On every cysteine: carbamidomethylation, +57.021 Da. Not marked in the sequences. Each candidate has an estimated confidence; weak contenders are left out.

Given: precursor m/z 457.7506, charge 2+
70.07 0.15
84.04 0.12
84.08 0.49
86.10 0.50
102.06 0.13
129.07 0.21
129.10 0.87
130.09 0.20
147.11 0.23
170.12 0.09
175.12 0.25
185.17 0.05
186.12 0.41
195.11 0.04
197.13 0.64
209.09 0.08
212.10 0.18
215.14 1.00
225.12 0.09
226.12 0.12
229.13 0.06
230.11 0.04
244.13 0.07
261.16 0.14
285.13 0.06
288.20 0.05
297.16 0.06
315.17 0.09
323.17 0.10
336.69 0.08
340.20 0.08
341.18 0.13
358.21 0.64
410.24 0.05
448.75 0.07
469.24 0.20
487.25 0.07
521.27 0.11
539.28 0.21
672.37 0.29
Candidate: EIGKEPNK
Conf.: 0.99
PTMs: none; Elemental formula: C39H67N11O14; Monoisotopic mass: 913.4869 Da; Matched intensity: 77%; Bonds covered: 5 of 7; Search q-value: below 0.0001; Neutral mass: 913.487 Da; Residues the ladder does not order: E1-I2, G3-K4
Ions assigned:
70.07,imm. P
84.04,imm. E-18
84.08,imm. K-17
86.10,imm. L/I
102.06,a1
129.10,y1-18
130.09,y1-17
147.11,y1
186.12,int(GK)
212.10,int(PN)
215.14,a2
225.12,b2-18
244.13,y4(2+)
261.16,y2
297.16,int(GKE-18)
315.17,int(GKE)
336.69,y6(2+)
340.20,y3-18
341.18,y3-17
358.21,y3
410.24,b4-18
448.75,p-18(2+)
469.24,y4-18
487.25,y4
539.28,b5-18
672.37,y6

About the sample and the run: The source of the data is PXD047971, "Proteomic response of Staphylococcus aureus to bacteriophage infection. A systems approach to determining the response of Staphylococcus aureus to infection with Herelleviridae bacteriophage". Species of origin: Staphylococcus aureus. Proteolytic enzyme: trypsin. Instrument used: Q Exactive HF.